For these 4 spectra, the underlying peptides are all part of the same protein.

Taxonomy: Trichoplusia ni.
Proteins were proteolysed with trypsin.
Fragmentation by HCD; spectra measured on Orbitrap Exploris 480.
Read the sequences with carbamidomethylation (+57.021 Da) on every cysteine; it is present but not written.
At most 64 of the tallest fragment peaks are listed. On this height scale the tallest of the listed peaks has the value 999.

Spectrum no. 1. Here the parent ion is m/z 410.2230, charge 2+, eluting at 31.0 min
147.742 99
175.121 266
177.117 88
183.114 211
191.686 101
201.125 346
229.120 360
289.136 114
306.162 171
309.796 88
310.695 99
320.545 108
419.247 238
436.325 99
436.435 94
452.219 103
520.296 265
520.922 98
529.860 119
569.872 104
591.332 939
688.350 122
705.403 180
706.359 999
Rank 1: LDATIMR
Match confidence: firm, 99%
Explained peaks:
147.742 99 ?
175.121 266 y1
177.117 88 ?
183.114 211 ?
191.686 101 ?
201.125 346 a2
229.120 360 b2
289.136 114 y2-NH3
306.162 171 y2
309.796 88 ?
310.695 99 ?
320.545 108 ?
419.247 238 y3
436.325 99 ?
436.435 94 ?
452.219 103 ?
520.296 265 y4
520.922 98 ?
529.860 119 ?
569.872 104 ?
591.332 939 y5
688.350 122 y6-H2O
705.403 180 ?
706.359 999 y6

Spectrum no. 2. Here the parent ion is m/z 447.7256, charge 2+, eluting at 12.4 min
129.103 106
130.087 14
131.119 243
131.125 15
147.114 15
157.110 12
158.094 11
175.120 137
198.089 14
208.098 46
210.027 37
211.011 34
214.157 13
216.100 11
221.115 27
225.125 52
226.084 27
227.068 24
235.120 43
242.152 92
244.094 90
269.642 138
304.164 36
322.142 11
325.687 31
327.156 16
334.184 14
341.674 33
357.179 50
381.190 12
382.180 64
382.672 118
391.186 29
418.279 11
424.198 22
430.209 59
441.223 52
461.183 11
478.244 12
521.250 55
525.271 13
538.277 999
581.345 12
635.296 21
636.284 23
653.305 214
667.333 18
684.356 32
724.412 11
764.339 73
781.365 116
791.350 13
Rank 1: LQDPHER
Match confidence: firm, 99%
Explained peaks:
129.103 106 ?
130.087 14 ?
131.119 243 ?
131.125 15 ?
147.114 15 ?
157.110 12 y1-H2O
158.094 11 y1-NH3
175.120 137 y1
198.089 14 ?
208.098 46 ?
210.027 37 ?
211.011 34 ?
214.157 13 a2
216.100 11 QD-CO internal
221.115 27 ?
225.125 52 b2-NH3
226.084 27 ?
227.068 24 ?
235.120 43 PH internal
242.152 92 b2
244.094 90 QD internal
269.642 138 y4 2+
304.164 36 y2
322.142 11 ?
325.687 31 ?
327.156 16 y5 2+
334.184 14 ?
341.674 33 ?
357.179 50 b3
381.190 12 ?
382.180 64 y6-H2O 2+
382.672 118 y6-NH3 2+
391.186 29 y6 2+
418.279 11 ?
424.198 22 y3-NH3
430.209 59 ?
441.223 52 y3
461.183 11 ?
478.244 12 ?
521.250 55 y4-NH3
525.271 13 ?
538.277 999 y4
581.345 12 ?
635.296 21 y5-H2O
636.284 23 y5-NH3
653.305 214 y5
667.333 18 ?
684.356 32 ?
724.412 11 ?
764.339 73 y6-NH3
781.365 116 y6
791.350 13 ?

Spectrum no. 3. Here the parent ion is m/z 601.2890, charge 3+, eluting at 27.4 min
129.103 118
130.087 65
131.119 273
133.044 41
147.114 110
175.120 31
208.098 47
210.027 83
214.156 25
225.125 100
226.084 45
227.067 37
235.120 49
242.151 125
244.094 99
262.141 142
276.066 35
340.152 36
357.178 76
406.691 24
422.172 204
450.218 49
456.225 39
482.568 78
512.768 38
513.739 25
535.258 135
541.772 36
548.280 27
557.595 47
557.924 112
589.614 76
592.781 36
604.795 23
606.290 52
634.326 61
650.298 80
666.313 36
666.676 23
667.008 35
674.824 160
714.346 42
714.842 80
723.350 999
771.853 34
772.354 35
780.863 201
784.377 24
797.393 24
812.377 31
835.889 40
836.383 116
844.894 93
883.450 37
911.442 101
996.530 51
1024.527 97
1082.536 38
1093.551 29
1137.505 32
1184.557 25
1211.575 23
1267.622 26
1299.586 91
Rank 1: LQDPHEREYVLCDK
Match confidence: firm, 99%
Explained peaks:
129.103 118 y1-H2O
130.087 65 y1-NH3
131.119 273 ?
133.044 41 Imm-C(cam)
147.114 110 y1
175.120 31 ?
208.098 47 ?
210.027 83 ?
214.156 25 a2
225.125 100 b2-NH3
226.084 45 ?
227.067 37 ?
235.120 49 PH internal
242.151 125 b2
244.094 99 QD internal
262.141 142 y2
276.066 35 CD internal
340.152 36 b3-NH3
357.178 76 b3
406.691 24 ?
422.172 204 y3
450.218 49 ?
456.225 39 ?
482.568 78 y11 3+
512.768 38 ?
513.739 25 ?
535.258 135 y4
541.772 36 y8 2+
548.280 27 ?
557.595 47 ?
557.924 112 ?
589.614 76 ?
592.781 36 ?
604.795 23 ?
606.290 52 y9 2+
634.326 61 y5
650.298 80 ?
666.313 36 y10-NH3 2+
666.676 23 ?
667.008 35 ?
674.824 160 y10 2+
714.346 42 y11-H2O 2+
714.842 80 y11-NH3 2+
723.350 999 y11 2+
771.853 34 y12-H2O 2+
772.354 35 y12-NH3 2+
780.863 201 y12 2+
784.377 24 ?
797.393 24 y6
812.377 31 PHEREY internal
835.889 40 y13-H2O 2+
836.383 116 y13-NH3 2+
844.894 93 y13 2+
883.450 37 ?
911.442 101 ?
996.530 51 ?
1024.527 97 ?
1082.536 38 y8
1093.551 29 ?
1137.505 32 ?
1184.557 25 ?
1211.575 23 y9
1267.622 26 b10
1299.586 91 ?

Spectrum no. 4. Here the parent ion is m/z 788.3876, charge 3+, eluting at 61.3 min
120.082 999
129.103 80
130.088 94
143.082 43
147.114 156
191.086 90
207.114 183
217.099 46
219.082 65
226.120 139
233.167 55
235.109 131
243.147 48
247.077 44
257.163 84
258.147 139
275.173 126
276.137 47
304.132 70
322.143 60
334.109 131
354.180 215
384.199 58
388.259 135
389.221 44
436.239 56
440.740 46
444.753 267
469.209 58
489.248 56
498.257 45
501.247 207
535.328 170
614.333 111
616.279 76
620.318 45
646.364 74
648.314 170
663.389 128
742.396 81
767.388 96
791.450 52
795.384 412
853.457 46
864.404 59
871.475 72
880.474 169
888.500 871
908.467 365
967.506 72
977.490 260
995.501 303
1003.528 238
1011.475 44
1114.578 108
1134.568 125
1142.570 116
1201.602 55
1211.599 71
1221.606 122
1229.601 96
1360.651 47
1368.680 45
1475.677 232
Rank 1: TNREFFLSFSMDPQQFIQK
Match confidence: firm, 99%
Explained peaks:
120.082 999 Imm-F
129.103 80 y1-H2O
130.088 94 y1-NH3
143.082 43 ?
147.114 156 y1
191.086 90 SM-CO internal
207.114 183 SF-CO internal
217.099 46 SF-H2O internal
219.082 65 SM internal
226.120 139 PQ internal
233.167 55 ?
235.109 131 SF internal
243.147 48 ?
247.077 44 MD internal
257.163 84 y2-H2O
258.147 139 y2-NH3
275.173 126 y2
276.137 47 QF internal
304.132 70 SFS-H2O internal
322.143 60 SFS internal
334.109 131 SMD internal
354.180 215 PQQ internal
384.199 58 ?
388.259 135 y3
389.221 44 QFI internal
436.239 56 y7-NH3 2+
440.740 46 ?
444.753 267 y7 2+
469.209 58 DPQQ internal
489.248 56 b8-H2O 2+
498.257 45 b8 2+
501.247 207 b4
535.328 170 y4
614.333 111 PQQFI internal
616.279 76 ?
620.318 45 a5
646.364 74 y5-NH3
648.314 170 b5
663.389 128 y5
742.396 81 PQQFIQ internal
767.388 96 a6
791.450 52 y6
795.384 412 b6
853.457 46 ?
864.404 59 ?
871.475 72 y7-NH3
880.474 169 a7
888.500 871 y7
908.467 365 b7
967.506 72 a8
977.490 260 b8-H2O
995.501 303 b8
1003.528 238 y8
1011.475 44 ?
1114.578 108 a9
1134.568 125 y9
1142.570 116 b9
1201.602 55 a10
1211.599 71 b10-H2O
1221.606 122 y10
1229.601 96 b10
1360.651 47 b11
1368.680 45 y11
1475.677 232 b12

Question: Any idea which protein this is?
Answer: Brahma-associated protein of 60 kDa isoform X1 (LOC113508807, A0A7E5X4V9).

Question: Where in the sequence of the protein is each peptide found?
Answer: LDATIMR (196-202), LQDPHER (362-368), LQDPHEREYVLCDK (362-375), TNREFFLSFSMDPQQFIQK (471-489).

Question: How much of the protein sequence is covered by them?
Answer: 40 of the 567 residues, or 7%.